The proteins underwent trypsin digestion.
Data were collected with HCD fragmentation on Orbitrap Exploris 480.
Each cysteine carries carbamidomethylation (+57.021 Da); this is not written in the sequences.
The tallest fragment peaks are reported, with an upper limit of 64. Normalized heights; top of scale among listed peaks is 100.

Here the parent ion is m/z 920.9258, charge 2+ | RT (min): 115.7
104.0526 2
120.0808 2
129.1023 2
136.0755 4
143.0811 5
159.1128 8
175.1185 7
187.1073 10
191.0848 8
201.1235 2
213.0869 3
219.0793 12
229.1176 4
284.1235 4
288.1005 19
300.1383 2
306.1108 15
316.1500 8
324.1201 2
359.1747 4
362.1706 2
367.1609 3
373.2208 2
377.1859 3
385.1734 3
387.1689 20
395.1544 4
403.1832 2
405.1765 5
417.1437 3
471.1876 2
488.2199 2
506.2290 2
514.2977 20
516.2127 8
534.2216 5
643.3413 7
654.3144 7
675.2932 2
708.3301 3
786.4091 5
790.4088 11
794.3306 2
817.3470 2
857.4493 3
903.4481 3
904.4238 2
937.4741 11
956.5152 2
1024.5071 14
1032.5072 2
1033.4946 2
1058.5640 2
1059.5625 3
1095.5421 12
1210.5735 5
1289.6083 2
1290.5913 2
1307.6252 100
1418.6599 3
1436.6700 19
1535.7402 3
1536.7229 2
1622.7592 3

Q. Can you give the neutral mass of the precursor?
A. (m/z − 1.00728) × 2 = 1839.837 Da.

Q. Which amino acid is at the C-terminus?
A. Arginine (R)

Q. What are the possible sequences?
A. SMSVEPDASFFEPLER, probability 99%

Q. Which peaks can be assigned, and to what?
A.
104.0526	immonium M
120.0808	immonium F
159.1128	internal-SV-CO
175.1185	y1
187.1073	internal-SV
191.0848	a2
201.1235	internal-VE-CO
213.0869	internal-PD
219.0793	b2
229.1176	internal-VE
284.1235	internal-PDA
288.1005	b3-H2O
306.1108	b3
316.1500	internal-SVE
377.1859	a4
387.1689	b4-H2O
405.1765	b4
506.2290	a5
514.2977	y4
516.2127	b5-H2O
534.2216	b5
643.3413	y5
654.3144	y11 2+
790.4088	y6
817.3470	b8
937.4741	y7
1024.5071	y8
1095.5421	y9
1210.5735	y10
1289.6083	y11-H2O
1290.5913	y11-NH3
1307.6252	y11
1418.6599	y12-H2O
1436.6700	y12
1535.7402	y13
1622.7592	y14

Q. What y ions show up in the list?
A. y1, y4, y5, y6, y7, y8, y9, y10, y11, y12, y13 and y14.

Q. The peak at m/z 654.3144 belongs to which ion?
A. The peak at m/z 654.3144 comes from y11 2+, that is, the last 11 residues (PDASFFEPLER), charge 2+.

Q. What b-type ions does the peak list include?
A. b2, b3, b4, b5 and b8.

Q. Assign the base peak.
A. That's y11 at m/z 1307.6252, in other words the last 11 residues (PDASFFEPLER), charge 1+.